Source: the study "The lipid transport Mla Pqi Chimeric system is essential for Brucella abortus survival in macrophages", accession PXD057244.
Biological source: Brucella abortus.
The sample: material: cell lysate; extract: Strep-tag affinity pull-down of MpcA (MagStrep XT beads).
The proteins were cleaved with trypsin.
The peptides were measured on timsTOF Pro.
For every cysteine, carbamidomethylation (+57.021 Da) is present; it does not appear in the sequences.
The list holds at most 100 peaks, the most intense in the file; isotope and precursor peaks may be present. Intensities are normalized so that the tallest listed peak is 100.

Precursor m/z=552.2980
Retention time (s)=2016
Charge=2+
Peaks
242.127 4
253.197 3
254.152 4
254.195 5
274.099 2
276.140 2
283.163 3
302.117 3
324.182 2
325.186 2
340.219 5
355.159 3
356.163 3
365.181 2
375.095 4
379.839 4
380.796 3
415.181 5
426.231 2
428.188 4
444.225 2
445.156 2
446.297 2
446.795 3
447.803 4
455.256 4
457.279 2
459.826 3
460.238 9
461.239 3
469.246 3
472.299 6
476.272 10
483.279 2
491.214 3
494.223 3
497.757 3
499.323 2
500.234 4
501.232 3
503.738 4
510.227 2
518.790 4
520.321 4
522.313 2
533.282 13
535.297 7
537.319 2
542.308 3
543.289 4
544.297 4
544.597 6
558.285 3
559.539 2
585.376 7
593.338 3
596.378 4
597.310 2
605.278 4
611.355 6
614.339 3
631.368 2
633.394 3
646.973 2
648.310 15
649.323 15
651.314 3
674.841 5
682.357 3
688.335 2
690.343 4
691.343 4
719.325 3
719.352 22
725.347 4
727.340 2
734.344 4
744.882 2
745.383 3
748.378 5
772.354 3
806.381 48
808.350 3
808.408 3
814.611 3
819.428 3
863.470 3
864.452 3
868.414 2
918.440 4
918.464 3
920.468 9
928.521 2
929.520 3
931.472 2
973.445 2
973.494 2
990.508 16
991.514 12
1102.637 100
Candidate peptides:
#1 LALSADGMIGR: 99%
Formula: C46H82N14O15S | Calculated mass: 1102.5805 Da | Matched intensity: 27% | Bonds covered: 7 of 10 | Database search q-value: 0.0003
Interpreted peaks:
y9^2	460.238
y4	476.272
y5	533.282
p-18^2	543.289
y6	648.310
y7	719.352
y8	806.381
y10-17	973.494
y10	990.508
y10 13C	991.514